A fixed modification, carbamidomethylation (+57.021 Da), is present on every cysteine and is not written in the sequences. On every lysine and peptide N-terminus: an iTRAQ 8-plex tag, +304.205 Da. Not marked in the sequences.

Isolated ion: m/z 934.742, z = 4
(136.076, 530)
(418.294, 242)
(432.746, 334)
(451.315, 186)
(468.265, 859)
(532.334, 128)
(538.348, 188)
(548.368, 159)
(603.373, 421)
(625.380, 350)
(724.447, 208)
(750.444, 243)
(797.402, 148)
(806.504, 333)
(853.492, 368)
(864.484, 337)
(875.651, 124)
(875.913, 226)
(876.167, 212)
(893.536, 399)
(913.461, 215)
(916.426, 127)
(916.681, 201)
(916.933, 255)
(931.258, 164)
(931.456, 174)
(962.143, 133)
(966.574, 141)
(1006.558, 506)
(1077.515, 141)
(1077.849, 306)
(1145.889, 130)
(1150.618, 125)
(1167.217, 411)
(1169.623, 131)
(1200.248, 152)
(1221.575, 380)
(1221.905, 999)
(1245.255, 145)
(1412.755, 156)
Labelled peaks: 136.076 -> imm. Y, 418.294 -> b1, 451.315 -> y1, 538.348 -> y2, 625.380 -> y3, 724.447 -> y4, 806.504 -> b5, 853.492 -> y5, 893.536 -> b6, 966.574 -> y6, 1150.618 -> b8, 1412.755 -> b10
Proposed sequence: IAAFVSPCYVTGDDALASVNGATNAIEVSSK (fairly confident, 90%)
Monoisotopic mass: 3734.9287 Da
Explained intensity: 29%
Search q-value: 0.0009
Measured neutral mass: 3734.939 Da

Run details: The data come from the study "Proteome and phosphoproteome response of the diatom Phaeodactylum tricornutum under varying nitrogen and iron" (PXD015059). Material from Phaeodactylum tricornutum was analysed. Recorded for this sample: material: cells. The proteins underwent trypsin digestion. The spectra were recorded on LTQ Orbitrap Velos.